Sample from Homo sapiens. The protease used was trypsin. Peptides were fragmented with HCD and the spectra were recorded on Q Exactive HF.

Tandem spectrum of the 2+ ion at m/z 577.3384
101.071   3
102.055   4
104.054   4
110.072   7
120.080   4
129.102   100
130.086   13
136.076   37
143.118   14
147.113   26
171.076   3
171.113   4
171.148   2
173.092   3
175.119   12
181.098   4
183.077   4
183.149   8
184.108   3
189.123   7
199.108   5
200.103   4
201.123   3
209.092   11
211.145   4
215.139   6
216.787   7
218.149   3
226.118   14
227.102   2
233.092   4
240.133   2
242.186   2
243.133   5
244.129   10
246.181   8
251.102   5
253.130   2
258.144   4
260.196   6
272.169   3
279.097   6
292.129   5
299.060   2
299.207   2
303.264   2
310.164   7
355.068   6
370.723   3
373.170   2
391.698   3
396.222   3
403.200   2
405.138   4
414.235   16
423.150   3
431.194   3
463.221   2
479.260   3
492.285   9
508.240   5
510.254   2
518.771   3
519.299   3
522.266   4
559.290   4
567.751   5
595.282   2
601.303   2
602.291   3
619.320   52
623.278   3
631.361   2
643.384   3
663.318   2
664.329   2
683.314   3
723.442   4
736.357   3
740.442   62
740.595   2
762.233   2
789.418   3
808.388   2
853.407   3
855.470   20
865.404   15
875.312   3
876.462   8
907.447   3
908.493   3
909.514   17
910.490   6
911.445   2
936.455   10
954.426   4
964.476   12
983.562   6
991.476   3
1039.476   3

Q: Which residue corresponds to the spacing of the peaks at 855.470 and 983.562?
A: The interval measures 128.092 and matches lysine (K), residue mass 128.095.

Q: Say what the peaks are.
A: y1 +R (175.119), y5 (643.384), y6 +P (740.442), y6^2 (370.723), y7 +D (855.470), y8 +K (983.562), y8^2 (492.285), b2 +GL (171.113), b3 +K (299.207), b4 +D (414.235), b4-H2O (396.222), b7-NH3 (736.357), a2 (143.118), immonium Q (101.071)

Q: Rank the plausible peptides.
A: GLKDPNQLIR
Assignment confidence: very high

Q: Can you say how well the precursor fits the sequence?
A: We calculate m/z 577.3380, so the error is +0.6 ppm.

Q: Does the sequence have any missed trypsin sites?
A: 1 found, after K3.

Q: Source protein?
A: AP-3 complex subunit beta-2 (AP3B2, Q13367), residues 118 to 127.

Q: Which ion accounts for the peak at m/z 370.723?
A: Peak m/z 370.723 -> y6^2: the last 6 residues (PNQLIR), charge 2+.